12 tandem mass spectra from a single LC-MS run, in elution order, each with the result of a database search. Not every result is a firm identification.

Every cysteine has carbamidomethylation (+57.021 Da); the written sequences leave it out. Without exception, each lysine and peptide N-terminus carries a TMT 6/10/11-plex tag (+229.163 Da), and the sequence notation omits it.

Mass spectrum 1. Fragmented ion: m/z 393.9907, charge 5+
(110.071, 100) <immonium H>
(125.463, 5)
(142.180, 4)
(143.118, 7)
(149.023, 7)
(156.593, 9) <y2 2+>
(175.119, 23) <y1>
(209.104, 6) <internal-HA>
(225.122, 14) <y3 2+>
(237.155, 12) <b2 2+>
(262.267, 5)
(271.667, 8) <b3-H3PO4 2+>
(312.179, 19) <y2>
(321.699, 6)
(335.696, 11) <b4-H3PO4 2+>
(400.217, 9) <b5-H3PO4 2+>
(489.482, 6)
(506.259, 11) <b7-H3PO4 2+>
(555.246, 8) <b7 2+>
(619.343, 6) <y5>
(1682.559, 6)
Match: SRS(+79.97)QEPDTHAVHHR - probable; S(+79.97)RSQEPDTHAVHHR - outside chance
Elemental formula: C75[13C]4H126N28[15N]O28P
Bonds covered: 6 of 13
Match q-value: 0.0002

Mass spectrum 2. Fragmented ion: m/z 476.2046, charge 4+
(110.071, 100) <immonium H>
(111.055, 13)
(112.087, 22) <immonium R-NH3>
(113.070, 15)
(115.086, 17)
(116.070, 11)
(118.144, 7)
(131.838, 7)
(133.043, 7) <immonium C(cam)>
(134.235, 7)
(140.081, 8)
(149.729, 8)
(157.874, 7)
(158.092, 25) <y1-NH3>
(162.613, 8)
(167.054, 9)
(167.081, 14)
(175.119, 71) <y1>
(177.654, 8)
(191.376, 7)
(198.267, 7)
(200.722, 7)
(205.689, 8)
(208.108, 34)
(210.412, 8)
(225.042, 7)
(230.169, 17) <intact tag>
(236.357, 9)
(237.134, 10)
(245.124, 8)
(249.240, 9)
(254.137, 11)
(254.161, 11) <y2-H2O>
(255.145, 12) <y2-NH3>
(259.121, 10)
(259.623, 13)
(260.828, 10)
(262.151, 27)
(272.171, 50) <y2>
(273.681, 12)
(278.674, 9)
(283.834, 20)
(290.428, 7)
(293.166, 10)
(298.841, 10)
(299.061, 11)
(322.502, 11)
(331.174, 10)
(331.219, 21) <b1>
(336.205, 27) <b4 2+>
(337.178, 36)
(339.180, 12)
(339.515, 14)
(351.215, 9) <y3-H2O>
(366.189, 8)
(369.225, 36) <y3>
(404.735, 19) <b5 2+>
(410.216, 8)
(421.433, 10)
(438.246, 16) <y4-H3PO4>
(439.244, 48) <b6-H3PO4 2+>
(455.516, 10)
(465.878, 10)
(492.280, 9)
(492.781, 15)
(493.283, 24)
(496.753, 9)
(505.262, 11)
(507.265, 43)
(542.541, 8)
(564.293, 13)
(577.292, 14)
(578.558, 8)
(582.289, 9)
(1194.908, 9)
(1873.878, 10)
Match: TPSRHS(+79.97)CSGSS(+79.97)PPR - favoured; TPSRHSCS(+79.97)GSS(+79.97)PPR - outside chance; TPSRHSCSGS(+79.97)S(+79.97)PPR - outside chance

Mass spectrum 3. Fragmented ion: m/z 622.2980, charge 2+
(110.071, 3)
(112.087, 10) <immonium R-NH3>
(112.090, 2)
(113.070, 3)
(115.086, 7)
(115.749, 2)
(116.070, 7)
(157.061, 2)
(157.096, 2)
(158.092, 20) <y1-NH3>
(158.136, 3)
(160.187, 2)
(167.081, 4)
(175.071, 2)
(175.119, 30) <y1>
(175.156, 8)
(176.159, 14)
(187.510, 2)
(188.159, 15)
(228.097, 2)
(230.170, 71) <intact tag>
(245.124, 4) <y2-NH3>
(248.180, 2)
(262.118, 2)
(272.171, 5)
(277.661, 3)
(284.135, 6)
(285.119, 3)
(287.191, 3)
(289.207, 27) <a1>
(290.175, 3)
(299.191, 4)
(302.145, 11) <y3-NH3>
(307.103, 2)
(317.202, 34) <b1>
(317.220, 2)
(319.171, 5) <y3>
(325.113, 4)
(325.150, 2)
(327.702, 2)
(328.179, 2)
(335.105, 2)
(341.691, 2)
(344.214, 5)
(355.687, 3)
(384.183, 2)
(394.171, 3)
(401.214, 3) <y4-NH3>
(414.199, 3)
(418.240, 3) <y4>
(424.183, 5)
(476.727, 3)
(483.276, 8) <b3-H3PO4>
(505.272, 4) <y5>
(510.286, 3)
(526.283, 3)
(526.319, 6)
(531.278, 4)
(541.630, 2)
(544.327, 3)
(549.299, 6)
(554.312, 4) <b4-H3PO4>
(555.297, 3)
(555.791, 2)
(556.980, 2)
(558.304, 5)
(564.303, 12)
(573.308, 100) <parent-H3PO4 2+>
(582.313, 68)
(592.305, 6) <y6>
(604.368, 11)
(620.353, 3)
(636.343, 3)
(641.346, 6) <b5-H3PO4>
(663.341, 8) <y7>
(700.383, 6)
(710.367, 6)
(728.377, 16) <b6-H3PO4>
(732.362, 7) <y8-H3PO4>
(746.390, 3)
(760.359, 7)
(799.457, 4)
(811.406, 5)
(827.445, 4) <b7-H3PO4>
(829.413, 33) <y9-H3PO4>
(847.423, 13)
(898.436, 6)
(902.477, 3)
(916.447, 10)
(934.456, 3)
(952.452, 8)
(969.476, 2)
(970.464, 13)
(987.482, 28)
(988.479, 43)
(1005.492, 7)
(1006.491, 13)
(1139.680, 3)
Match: SPS(+79.97)ASSVGSR - probable; S(+79.97)PSASSVGSR - outside chance
Elemental formula: C44[13C]4H84N14[15N]O21P
Bonds covered: 7 of 9
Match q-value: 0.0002

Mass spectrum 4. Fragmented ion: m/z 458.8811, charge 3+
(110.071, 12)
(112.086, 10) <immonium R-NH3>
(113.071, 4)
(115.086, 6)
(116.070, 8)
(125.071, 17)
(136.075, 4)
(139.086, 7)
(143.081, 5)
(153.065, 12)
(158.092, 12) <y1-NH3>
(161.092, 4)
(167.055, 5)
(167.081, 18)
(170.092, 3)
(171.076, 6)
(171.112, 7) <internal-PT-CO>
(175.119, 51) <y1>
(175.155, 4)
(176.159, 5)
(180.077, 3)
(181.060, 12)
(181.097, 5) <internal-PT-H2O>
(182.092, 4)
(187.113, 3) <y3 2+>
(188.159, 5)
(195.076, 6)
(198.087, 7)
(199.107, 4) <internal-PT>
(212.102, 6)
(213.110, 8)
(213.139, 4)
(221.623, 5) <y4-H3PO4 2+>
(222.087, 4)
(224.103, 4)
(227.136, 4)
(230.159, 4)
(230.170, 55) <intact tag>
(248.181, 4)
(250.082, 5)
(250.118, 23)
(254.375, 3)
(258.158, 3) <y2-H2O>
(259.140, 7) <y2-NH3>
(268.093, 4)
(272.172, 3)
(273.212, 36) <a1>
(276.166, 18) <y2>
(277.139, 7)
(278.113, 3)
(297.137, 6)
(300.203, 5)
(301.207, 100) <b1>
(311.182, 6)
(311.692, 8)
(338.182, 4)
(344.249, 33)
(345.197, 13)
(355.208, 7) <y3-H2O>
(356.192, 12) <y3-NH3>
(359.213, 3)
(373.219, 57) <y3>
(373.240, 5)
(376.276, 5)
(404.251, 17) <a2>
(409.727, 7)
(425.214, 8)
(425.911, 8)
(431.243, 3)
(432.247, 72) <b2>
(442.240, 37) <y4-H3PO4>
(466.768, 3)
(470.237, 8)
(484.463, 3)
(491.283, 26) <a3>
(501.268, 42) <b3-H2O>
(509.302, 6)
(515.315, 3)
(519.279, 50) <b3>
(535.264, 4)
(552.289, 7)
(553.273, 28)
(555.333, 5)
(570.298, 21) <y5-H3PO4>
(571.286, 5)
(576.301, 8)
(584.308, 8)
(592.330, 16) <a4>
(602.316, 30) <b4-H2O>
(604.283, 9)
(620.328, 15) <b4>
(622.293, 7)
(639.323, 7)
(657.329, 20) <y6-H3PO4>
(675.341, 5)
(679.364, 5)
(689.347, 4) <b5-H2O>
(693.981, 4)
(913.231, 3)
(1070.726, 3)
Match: AMSTSQS(+79.97)PTR - secure
Elemental formula: C49[13C]4H93N15[15N]O22PS
Bonds covered: 7 of 9

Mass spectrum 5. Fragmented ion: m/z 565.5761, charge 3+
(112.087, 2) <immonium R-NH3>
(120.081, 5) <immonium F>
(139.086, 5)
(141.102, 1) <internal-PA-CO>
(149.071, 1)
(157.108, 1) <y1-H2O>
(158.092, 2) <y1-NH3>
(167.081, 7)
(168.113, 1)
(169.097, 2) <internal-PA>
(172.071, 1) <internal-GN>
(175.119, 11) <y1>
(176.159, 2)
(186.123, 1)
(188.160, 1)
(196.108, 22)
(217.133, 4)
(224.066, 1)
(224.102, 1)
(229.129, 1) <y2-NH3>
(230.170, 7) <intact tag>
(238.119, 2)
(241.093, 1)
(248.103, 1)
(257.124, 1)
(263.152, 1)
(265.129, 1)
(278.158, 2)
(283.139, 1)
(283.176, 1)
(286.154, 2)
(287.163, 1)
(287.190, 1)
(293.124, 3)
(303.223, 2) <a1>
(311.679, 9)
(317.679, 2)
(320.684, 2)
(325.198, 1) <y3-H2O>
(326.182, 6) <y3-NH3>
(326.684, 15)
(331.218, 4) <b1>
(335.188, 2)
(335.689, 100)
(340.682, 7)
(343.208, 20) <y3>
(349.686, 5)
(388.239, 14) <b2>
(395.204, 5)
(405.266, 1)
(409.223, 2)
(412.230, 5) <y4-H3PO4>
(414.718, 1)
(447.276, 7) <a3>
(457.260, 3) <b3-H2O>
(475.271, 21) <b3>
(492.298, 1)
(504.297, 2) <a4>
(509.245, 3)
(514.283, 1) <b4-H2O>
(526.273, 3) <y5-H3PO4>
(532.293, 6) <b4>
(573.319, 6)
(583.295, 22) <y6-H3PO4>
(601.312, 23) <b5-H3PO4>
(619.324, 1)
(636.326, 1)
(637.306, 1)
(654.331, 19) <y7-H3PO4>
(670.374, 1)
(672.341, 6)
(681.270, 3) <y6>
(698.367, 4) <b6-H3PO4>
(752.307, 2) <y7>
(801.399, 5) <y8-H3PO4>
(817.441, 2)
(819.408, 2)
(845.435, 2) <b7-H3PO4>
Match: TGSGS(+79.97)PFAGNS(+79.97)PAR - secure
Elemental formula: C62[13C]4H106N19[15N]O28P2
Bonds covered: 8 of 13

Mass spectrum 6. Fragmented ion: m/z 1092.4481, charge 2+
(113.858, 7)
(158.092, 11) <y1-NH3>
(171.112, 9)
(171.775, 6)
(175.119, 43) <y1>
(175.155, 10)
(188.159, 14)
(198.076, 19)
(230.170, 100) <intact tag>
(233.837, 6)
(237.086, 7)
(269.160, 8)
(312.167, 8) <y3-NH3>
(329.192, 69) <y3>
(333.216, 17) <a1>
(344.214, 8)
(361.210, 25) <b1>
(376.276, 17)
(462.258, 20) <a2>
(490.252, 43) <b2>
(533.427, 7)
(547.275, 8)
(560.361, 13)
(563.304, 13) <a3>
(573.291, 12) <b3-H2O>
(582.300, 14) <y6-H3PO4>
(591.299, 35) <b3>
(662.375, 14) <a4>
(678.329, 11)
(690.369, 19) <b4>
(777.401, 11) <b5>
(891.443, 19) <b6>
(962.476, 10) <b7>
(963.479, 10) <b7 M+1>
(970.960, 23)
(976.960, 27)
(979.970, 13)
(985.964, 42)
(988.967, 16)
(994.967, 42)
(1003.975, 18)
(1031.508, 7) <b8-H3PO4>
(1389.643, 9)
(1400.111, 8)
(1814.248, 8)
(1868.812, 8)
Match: METVSNAS(+79.97)SSSNPSS(+79.97)PGR - outside chance; METVSNASSS(+79.97)SNPSS(+79.97)PGR - outside chance; METVSNASS(+79.97)SSNPSS(+79.97)PGR - outside chance; METVSNASSSS(+79.97)NPSS(+79.97)PGR - outside chance

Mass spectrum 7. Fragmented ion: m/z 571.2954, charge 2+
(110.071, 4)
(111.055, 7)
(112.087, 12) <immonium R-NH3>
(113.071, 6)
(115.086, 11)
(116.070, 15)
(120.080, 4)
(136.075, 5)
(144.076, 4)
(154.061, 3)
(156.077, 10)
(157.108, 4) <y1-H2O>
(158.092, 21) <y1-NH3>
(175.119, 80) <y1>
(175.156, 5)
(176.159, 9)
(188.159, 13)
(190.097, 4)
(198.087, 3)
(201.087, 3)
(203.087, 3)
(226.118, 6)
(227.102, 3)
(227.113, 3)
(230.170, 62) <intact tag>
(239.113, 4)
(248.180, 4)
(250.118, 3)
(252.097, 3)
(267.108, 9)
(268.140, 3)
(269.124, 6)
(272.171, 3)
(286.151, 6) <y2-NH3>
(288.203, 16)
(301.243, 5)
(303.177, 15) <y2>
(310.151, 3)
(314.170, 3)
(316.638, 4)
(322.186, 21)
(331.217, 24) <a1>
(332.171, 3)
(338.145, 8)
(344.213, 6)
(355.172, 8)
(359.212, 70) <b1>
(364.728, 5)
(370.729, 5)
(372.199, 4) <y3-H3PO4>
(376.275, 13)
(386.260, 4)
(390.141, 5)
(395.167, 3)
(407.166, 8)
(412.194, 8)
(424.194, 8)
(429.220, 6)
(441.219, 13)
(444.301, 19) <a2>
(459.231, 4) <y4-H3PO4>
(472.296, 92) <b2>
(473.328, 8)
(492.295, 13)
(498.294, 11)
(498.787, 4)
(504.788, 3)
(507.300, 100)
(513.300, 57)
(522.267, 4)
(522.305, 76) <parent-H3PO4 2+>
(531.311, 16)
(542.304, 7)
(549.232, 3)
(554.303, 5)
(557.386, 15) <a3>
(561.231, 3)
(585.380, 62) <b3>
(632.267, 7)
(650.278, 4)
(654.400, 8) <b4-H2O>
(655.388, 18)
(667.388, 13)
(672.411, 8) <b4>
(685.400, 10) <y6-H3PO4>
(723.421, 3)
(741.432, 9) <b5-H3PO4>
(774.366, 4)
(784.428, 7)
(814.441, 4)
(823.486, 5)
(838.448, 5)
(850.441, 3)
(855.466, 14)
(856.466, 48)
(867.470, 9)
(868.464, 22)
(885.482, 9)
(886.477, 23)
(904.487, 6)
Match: ELLSS(+79.97)QR - secure
Elemental formula: C42[13C]4H82N12[15N]O18P
Bonds covered: 6 of 6
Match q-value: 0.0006

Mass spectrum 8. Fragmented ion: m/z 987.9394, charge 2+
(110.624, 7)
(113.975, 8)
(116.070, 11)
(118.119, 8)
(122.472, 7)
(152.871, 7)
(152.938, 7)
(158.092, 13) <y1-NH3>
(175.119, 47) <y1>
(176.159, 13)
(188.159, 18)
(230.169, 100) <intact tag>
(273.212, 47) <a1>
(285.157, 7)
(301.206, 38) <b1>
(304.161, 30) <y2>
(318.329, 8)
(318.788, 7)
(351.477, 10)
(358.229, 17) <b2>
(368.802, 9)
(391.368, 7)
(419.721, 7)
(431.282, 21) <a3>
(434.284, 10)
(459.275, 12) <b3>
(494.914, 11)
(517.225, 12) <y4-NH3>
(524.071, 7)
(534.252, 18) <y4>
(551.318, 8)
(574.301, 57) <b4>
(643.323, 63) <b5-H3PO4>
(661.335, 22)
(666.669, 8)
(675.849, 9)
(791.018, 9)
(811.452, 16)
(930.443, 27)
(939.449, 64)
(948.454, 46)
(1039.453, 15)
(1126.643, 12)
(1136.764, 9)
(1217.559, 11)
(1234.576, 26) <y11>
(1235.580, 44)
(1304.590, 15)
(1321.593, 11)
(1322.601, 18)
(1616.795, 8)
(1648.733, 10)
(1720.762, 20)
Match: AGTDS(+79.97)PVSCASVTEER - favoured; AGTDSPVS(+79.97)CASVTEER - outside chance; AGTDSPVSCAS(+79.97)VTEER - outside chance

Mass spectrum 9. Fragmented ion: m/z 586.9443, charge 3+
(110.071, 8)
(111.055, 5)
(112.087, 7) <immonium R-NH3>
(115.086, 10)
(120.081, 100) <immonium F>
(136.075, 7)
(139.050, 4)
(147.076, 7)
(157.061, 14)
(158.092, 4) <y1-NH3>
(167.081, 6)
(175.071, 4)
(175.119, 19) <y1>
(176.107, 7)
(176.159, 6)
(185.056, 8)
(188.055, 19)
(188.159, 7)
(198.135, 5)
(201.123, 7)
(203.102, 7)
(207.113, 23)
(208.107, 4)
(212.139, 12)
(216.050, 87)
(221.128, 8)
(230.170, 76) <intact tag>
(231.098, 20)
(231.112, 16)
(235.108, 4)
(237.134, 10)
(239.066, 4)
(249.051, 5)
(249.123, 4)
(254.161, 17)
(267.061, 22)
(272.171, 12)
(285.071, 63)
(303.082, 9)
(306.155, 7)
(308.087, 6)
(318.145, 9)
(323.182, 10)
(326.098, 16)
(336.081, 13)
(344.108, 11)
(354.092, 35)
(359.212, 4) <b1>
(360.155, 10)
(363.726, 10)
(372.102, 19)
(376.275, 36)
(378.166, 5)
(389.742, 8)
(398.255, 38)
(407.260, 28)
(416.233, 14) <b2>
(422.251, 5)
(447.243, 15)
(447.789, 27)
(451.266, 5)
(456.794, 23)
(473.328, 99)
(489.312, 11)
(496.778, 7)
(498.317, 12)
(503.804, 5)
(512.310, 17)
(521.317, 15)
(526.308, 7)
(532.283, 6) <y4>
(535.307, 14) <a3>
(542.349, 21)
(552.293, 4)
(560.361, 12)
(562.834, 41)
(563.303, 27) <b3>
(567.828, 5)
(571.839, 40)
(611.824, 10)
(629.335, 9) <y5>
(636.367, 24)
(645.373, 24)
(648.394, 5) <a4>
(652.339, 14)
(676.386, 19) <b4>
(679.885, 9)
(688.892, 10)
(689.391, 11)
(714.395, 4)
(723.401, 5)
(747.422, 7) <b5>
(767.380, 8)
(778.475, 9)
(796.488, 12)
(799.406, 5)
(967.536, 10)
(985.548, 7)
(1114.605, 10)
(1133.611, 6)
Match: EGFLAESS(+79.97)PQTQR - favoured; EGFLAES(+79.97)SPQTQR - outside chance

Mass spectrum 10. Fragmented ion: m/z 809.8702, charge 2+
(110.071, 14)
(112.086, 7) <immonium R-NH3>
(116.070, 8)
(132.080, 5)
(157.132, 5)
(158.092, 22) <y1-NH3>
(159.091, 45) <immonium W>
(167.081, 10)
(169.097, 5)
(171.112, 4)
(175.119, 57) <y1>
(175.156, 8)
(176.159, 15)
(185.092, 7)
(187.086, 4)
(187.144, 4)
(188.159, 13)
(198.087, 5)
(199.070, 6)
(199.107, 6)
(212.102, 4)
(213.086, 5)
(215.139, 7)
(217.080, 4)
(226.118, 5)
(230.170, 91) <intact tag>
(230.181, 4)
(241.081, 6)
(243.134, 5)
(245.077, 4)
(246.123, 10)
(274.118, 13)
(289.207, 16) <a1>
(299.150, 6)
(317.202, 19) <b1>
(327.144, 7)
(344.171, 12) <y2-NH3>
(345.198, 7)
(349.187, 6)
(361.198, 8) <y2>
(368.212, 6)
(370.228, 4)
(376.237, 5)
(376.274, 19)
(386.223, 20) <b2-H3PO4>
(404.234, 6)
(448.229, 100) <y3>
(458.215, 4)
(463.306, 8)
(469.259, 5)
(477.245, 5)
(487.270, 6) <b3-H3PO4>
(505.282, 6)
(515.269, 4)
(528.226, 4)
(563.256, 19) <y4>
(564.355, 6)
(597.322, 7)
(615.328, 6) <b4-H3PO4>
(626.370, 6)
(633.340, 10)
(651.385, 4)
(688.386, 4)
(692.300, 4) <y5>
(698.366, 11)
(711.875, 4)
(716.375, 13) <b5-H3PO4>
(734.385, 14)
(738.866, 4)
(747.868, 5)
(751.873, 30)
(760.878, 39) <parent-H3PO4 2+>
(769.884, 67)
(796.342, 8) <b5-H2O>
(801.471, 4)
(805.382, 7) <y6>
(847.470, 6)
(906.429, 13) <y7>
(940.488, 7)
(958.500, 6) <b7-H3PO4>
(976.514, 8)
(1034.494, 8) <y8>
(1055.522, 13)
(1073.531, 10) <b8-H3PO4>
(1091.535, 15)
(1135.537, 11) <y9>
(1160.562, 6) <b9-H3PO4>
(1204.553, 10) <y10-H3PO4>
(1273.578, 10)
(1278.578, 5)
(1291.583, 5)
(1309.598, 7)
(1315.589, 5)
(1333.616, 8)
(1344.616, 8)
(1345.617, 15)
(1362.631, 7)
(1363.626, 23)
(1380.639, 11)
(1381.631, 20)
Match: SS(+79.97)TQTLEDSWR - uncertain; SST(+79.97)QTLEDSWR - outside chance; SSTQT(+79.97)LEDSWR - outside chance

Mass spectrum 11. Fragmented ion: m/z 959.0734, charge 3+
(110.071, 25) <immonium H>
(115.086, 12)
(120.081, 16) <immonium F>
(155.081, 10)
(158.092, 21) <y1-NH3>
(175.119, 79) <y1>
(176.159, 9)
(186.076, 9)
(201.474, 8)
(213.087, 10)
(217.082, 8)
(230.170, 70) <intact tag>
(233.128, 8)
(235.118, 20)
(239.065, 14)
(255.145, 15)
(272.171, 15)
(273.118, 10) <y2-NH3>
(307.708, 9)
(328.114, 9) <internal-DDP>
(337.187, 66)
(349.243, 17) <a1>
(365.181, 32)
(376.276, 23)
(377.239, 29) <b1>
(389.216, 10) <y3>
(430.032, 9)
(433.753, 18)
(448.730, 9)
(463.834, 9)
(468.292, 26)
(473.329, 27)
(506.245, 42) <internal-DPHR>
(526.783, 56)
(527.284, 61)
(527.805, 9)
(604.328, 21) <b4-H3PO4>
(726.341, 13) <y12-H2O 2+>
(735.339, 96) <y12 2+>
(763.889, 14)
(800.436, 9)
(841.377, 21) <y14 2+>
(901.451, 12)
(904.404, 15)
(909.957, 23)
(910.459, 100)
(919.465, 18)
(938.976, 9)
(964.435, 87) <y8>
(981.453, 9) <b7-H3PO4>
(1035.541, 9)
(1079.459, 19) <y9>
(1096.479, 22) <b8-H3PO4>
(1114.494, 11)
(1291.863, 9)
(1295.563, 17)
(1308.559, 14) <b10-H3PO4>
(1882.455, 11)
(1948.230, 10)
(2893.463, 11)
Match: FTGS(+79.97)FDDDPDPHRDPYGEEVDR - uncertain; FT(+79.97)GSFDDDPDPHRDPYGEEVDR - outside chance

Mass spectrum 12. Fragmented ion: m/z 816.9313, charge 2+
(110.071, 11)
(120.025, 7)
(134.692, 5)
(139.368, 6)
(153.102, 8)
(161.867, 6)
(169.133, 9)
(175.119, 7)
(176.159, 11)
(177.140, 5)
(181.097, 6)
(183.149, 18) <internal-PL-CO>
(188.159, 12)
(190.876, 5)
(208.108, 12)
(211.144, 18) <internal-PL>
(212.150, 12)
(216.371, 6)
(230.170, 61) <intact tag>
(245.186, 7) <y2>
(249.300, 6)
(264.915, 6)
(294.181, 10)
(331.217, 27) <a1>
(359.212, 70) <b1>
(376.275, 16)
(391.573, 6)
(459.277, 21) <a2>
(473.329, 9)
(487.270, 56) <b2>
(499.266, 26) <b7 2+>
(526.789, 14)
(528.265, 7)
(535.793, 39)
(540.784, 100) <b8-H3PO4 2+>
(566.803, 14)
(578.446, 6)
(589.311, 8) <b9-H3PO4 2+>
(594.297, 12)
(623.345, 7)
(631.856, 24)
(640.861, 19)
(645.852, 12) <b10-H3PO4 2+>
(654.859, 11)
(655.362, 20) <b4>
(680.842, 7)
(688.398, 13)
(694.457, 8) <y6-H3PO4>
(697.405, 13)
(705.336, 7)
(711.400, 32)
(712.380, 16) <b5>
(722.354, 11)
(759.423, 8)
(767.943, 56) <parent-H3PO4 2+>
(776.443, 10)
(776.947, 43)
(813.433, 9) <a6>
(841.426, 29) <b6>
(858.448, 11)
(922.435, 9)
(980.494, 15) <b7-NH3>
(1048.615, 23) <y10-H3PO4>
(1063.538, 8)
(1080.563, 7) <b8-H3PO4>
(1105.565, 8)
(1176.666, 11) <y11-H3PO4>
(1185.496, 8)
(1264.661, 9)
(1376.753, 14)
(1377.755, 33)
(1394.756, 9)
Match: EQPAGERT(+79.97)PLLL - secure
Elemental formula: C66[13C]4H119N17[15N]O24P
Bonds covered: 7 of 11
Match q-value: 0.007

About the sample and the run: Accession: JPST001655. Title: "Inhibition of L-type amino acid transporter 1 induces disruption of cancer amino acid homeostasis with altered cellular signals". The sample derives from Homo sapiens. The sample was digested using trypsin. Measurements were performed with Q Exactive as the instrument.